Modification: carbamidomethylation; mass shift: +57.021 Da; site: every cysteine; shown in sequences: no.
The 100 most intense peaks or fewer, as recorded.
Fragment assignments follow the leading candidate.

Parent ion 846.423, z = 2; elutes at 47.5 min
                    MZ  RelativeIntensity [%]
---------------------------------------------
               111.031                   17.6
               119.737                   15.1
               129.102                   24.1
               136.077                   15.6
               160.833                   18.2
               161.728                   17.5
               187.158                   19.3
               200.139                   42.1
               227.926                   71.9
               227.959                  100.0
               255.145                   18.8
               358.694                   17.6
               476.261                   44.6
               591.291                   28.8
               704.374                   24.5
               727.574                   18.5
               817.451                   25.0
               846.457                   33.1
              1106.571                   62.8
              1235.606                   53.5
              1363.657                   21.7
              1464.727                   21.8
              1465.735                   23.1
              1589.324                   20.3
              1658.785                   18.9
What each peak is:
476.26	y(4)
591.29	y(5)
704.37	y(6)
817.45	y(7)
1106.57	y(9)
1235.61	y(10)
1363.66	y(11)
1464.73	y(12)
255.15	y(2)-17
200.14	a(2)
1465.74	y(12) 13C
Top candidate: NLTQESW[Oxidation]LLDGFPR
Estimated confidence: likely
Measured neutral mass: 1690.831 Da

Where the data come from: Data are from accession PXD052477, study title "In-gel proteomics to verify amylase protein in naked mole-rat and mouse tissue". Species in the dataset: Mus musculus and Heterocephalus glaber. Sample conditions: extract: in-gel tryptic digest. The protease here was trypsin. The measurements used Orbitrap Exploris 480 as the mass spectrometer and HCD for fragmentation.